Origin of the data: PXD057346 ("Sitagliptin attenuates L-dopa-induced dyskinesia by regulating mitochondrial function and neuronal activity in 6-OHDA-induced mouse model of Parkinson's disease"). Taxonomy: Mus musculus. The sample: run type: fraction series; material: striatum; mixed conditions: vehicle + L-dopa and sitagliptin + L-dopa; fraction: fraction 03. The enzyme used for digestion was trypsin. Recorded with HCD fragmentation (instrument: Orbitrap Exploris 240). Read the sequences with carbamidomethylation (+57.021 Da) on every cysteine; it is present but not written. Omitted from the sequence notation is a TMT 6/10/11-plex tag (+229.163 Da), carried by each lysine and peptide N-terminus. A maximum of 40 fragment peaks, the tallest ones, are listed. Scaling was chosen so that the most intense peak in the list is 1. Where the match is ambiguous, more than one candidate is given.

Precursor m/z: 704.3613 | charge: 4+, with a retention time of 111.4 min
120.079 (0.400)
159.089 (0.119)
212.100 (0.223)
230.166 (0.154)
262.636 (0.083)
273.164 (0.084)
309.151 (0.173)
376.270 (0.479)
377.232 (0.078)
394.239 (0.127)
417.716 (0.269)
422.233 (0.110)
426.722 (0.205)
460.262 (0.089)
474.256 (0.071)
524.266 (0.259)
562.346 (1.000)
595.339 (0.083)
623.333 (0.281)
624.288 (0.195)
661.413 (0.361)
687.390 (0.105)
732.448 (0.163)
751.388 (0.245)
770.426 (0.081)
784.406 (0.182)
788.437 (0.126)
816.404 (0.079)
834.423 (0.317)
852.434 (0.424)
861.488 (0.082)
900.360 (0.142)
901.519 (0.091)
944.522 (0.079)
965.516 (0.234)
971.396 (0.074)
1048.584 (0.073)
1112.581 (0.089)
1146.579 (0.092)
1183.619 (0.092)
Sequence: FM(+15.99)VQTIFAPPNISDM(+15.99)EAVWK
Conf.: 0.99
Alternatives: -
Modifications: oxidation on M2 and oxidation on M15; Formula: C124[13C]8H202N26[15N]2O35S2; Explained intensity: 85%; Backbone bonds with an ion: 13 of 19; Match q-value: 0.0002; Organism: Mus musculus; Stretches of unproven order: P9-M15
Labelled peaks: y(2) (562.346); y(1) (376.270); b(5) (852.434); immonium F (120.079); y(3) (661.413); b(5)-18 (834.423); b(3) (623.333); b(2) (524.266); b(4) (751.388); b(6) (965.516); int PN (212.100); int PPNISD (624.288); y(12)-64(2+) (784.406); int PPN (309.151); y(4) (732.448); cleaved tag (230.166); b(5)-64 (788.437); immonium W (159.089); int PPNI (422.233); b(4)-64 (687.390); y(8)-64 (1146.579); b(8) (1183.619); b(6)-64 (901.519); b(7) (1112.581); y(2)-17(2+) (273.164); a(3) (595.339); y(5) (861.488); y(12)(2+) (816.404); y(6)-64 (944.522); b(1) (377.232); b(7)-64 (1048.584)